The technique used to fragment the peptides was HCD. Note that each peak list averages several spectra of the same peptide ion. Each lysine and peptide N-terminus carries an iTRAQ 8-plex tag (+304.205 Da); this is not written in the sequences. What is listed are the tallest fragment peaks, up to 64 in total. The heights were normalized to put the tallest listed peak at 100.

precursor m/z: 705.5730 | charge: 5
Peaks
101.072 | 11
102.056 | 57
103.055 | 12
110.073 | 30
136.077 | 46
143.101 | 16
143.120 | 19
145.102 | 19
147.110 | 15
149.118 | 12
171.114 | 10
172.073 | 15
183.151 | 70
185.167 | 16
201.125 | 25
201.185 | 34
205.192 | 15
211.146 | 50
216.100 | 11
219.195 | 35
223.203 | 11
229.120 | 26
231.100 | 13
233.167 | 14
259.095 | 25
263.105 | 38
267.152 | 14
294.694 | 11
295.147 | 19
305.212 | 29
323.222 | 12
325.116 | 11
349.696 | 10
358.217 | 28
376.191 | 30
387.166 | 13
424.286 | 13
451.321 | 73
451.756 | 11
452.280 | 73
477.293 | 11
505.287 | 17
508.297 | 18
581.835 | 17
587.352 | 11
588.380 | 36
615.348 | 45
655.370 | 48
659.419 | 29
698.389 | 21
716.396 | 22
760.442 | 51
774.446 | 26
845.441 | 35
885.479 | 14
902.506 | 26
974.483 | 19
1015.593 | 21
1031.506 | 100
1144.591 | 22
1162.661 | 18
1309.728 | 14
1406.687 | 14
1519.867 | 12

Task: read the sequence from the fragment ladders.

Charge 5+ and m/z 705.5730 put the neutral mass of the precursor at 3522.829 Da.

y ions, from the C-terminus, starting at water plus a proton (19.018):
y1 451.321: +432.303 = K(+304.21)
y2 588.380: +137.059 = H
y3 659.419: +71.039 = A
y4 774.446: +115.027 = D
y5 902.506: +128.060 = Q
y6 1015.593: +113.087 = L/I
y7 1162.661: +147.068 = F
y8 1309.728: +147.067 = F
y10 1519.867: +210.139 = a gap (could be L/I + P, in either order)
Going from the last y ion to the whole peptide (MH+): 2003.97 = residues left unassigned

The b ions, taken from the N-terminus, build up from a proton (1.007):
b1 452.280: +451.273 = F with the terminal +304.21
b2 615.348: +163.068 = Y
b3 716.396: +101.048 = T
b4 845.441: +129.045 = E
b5 974.483: +129.042 = E
b6 1031.506: +57.023 = G
b7 1144.591: +113.085 = L/I
b9 1406.687: +262.096 = a gap (could be D + F, or M + M, in either order)

b 1406.687 plus y 1519.867 differs from the neutral mass plus two protons by 598.29 = residues left unassigned

Together the steps give FYTEEGL[262.096 Da][598.29 Da][210.139 Da]FFLQDAHK, with each open stretch written as its mass. Each L may be isoleucine.

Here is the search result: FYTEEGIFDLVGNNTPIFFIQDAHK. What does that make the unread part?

FD accounts for the 262.096 gap (calc. 262.095).
LVGNNT accounts for the 598.29 gap (calc. 598.307).
PI accounts for the 210.139 gap (calc. 210.137).
The peptide's calculated mass is 3522.828 Da.

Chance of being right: 0.99
Assigned peaks:
y1: 451.321
y2: 588.380
y2²⁺: 294.694
y3: 659.419
y4: 774.446
y5: 902.506
y5²⁺: 451.756
y6: 1015.593
y6²⁺: 508.297
y7: 1162.661
y7²⁺: 581.835
y8: 1309.728
y8²⁺: 655.370
y10: 1519.867
y10²⁺: 760.442
b1: 452.280
b2: 615.348
b3: 716.396
b4: 845.441
b5: 974.483
b6: 1031.506
b7: 1144.591
b9: 1406.687
y5-NH3: 885.479
b3-H2O: 698.389
a1: 424.286
a2: 587.352
GI-CO internal: 143.120
GI internal: 171.114
GN internal: 172.073
PI-CO internal: 183.151
DL-CO internal: 201.125
PI internal: 211.146
NT internal: 216.100
DL internal: 229.120
TE internal: 231.100
EE internal: 259.095
FD internal: 263.105
FF-CO internal: 267.152
FF internal: 295.147
PIF internal: 358.217
IFD internal: 376.191
GNNT internal: 387.166
PIFF internal: 505.287
imm. Q: 101.072
imm. E: 102.056
imm. H: 110.073
imm. Y: 136.077
whole tag: 305.212